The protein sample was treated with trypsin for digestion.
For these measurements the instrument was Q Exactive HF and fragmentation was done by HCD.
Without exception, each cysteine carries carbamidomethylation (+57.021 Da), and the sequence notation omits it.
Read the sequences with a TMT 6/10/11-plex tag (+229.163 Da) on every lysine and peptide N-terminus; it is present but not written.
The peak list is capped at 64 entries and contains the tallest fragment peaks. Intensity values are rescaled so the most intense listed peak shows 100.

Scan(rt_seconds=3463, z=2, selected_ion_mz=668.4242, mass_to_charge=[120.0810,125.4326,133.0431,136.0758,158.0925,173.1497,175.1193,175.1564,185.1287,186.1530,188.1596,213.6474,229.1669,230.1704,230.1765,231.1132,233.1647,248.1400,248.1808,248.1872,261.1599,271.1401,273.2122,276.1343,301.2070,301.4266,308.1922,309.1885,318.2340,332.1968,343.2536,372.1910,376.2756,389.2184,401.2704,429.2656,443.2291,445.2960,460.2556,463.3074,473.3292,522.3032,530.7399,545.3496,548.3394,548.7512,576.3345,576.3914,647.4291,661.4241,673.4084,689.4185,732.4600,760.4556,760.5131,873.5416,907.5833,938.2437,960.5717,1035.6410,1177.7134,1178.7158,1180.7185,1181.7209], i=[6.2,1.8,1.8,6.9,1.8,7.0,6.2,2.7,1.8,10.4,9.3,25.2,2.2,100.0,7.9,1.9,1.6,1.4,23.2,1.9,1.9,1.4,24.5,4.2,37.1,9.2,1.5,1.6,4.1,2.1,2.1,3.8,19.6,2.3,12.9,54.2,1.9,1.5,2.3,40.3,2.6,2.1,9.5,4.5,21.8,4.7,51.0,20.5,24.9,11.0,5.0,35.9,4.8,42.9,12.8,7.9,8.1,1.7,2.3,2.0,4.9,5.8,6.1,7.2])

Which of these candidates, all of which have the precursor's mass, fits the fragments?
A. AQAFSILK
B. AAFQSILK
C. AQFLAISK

It is C, AQFLAISK. Totals of matched b and y ions: 6 for A, 4 for B and 14 for C.

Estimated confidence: confident
Peak identities: 376.2756 [y(1)], 463.3074 [y(2)], 576.3914 [y(3)], 647.4291 [y(4)], 760.5131 [y(5)], 907.5833 [y(6)], 1035.6410 [y(7)], 301.2070 [b(1)], 429.2656 [b(2)], 576.3345 [b(3)], 689.4185 [b(4)], 760.4556 [b(5)], 873.5416 [b(6)], 960.5717 [b(7)], 445.2960 [y(2)-18], 273.2122 [a(1)], 401.2704 [a(2)], 548.3394 [a(3)], 661.4241 [a(4)], 732.4600 [a(5)], 185.1287 [LA internal], 233.1647 [FL-28 internal], 248.1400 [QF-28 internal], 261.1599 [FL internal], 276.1343 [QF internal], 332.1968 [FLA internal], 389.2184 [QFL internal], 460.2556 [QFLA internal], 120.0810 [imm. F], 230.1704 [tag ion]